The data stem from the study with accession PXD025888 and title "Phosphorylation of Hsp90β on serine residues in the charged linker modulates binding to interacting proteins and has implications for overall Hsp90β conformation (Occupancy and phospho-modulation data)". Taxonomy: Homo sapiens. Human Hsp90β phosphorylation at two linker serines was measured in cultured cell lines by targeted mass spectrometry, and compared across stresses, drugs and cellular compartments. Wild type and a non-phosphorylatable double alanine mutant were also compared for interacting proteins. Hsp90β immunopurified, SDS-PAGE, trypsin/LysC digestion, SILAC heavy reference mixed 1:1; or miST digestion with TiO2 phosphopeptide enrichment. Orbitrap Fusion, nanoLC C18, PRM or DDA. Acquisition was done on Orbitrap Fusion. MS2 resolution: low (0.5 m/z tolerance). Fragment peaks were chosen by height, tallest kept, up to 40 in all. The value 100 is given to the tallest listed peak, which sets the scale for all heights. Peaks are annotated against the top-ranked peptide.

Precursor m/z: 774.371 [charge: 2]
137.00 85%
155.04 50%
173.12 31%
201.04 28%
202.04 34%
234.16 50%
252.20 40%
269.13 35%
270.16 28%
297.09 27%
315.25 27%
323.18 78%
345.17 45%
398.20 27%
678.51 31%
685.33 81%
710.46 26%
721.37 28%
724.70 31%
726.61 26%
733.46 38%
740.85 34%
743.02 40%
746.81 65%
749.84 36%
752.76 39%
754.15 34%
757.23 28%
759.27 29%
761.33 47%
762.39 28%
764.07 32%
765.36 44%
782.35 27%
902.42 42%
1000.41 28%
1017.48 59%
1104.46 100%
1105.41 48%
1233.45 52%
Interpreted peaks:
* 155.04 = y1
* 323.18 = y3
* 685.33 = y6
* 902.42 = y8
* 1017.48 = y9
* 1104.46 = y10
* 1233.45 = y11
* 202.04 = b3
* 315.25 = b4
* 137.00 = y1-H2O
* 1000.41 = y9-NH3
* 297.09 = b4-H2O
* 765.36 = precursor-H2O^2
* 1105.41 = y10 iso1
Candidate peptides:
#1 GGSLESDGC(+57.02)PK(+8.01)EPAK(+8.01) (confident, 98%)
Modified residues: carbamidomethylation on C9, a heavy SILAC label on K11 and a heavy SILAC label on K15
Molecular formula: C50[13C]12H102N14[15N]4O25S
Matched intensity: 45%
Backbone bonds with an ion: 8 of 14
Precursor neutral mass: 1546.727 Da